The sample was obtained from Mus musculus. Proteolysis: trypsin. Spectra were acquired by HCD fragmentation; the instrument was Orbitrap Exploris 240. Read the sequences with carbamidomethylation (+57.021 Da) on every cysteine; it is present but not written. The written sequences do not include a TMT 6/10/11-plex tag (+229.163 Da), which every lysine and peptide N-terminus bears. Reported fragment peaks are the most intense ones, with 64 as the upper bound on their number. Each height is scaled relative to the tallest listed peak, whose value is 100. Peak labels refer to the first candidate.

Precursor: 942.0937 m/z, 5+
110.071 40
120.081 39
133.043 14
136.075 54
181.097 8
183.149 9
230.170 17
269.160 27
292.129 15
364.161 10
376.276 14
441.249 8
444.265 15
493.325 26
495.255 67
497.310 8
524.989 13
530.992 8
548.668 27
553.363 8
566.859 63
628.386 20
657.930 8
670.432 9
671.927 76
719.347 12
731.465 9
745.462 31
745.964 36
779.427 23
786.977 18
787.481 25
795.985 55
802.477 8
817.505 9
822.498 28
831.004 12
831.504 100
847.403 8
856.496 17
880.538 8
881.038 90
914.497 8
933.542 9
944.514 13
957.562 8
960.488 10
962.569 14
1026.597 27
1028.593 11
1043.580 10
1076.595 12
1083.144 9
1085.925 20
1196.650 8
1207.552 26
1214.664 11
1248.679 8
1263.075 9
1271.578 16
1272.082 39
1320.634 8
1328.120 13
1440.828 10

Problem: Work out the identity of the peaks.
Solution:
* 269.16 = y2 +HI
* 495.26 = y4 +PE
* 719.35 = y6 +SH
* 847.40 = y7 +Q
* 960.49 = y8 +L
* 1207.55 = y10 +SC
* 1320.63 = y11 +L
* 1271.58 = y21^2+
* 1328.12 = y22^2+ +I
* 628.39 = b4
* 493.33 = b5^2+ +K
* 566.86 = b6^2+ +F
* 671.93 = b8^2+ +PL
* 745.46 = b9^2+ +F
* 795.99 = b10^2+ +T
* 831.50 = b11^2+ +A
* 881.04 = b12^2+ +V
* 962.57 = b13^2+ +Y
* 1026.60 = b14^2+ +Q
* 1083.14 = b15^2+ +I
* 1085.93 = b24^3+
* 1263.08 = y21-NH3^2+
* 786.98 = b10-H2O^2+
* 822.50 = b11-H2O^2+
* 292.13 = internal YQ
* 364.16 = internal HPE
* 110.07 = H immonium
* 120.08 = F immonium
* 133.04 = C(cam) immonium
* 136.08 = Y immonium
* 230.17 = intact tag
* 745.96 = b9^2+ 13C
* 787.48 = b10-H2O^2+ 13C
* 1272.08 = y21^2+ 13C

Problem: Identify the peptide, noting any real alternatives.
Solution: GLLDKFPLFTAVYQICYEGRPVTQMLSCLQSHPEHI
Match confidence: 99%
Looks chimeric with: VDIIADAAYSIFK (2+, m/z 942.55): y1 376.28, b2 444.27, b4 670.43, b6 856.50, y6 957.56, y7 1028.59, y9 1214.66, y11 1440.83